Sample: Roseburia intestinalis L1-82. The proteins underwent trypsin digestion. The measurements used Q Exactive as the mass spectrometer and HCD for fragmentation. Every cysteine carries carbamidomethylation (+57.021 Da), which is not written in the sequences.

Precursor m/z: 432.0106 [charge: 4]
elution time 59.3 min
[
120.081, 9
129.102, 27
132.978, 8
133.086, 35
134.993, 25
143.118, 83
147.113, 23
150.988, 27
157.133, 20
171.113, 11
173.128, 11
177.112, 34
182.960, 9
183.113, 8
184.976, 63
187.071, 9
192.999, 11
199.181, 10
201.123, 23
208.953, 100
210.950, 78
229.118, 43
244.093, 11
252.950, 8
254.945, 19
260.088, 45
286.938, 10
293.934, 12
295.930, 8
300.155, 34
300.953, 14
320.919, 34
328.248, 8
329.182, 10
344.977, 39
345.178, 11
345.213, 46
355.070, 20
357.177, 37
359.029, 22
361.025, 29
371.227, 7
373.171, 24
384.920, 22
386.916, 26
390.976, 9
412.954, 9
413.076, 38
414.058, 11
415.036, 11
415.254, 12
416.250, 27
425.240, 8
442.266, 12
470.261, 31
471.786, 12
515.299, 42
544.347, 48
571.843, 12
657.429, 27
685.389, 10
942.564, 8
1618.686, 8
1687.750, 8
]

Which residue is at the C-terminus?
K, that is, lysine.

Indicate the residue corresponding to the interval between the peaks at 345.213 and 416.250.
The gap amounts to 71.037; the matching residue is alanine (A) at residue mass 71.037.

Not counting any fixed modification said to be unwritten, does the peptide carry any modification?
No modifications to list.

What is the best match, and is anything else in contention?
GIIDAILSGDILKAPTK
Match probability: 0.99

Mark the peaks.
129.102: y1-H2O
143.118: a2
147.113: y1
171.113: b2
260.088: internal SGD
300.155: internal IDA
345.213: y3
371.227: internal ILSG
373.171: internal LSGD
416.250: y4
442.266: a5
470.261: b5
471.786: y9++
515.299: y10++
544.347: y5
571.843: y11++
657.429: y6
942.564: y9

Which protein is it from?
Phosphoenolpyruvate carboxykinase (ATP) (pckA, C7GDF5), residues 451 to 467.

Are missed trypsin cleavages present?
1 found, after K13.

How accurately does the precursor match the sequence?
The mass error is +2.8 ppm, as the calculated m/z is 432.0094.

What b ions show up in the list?
b2 and b5.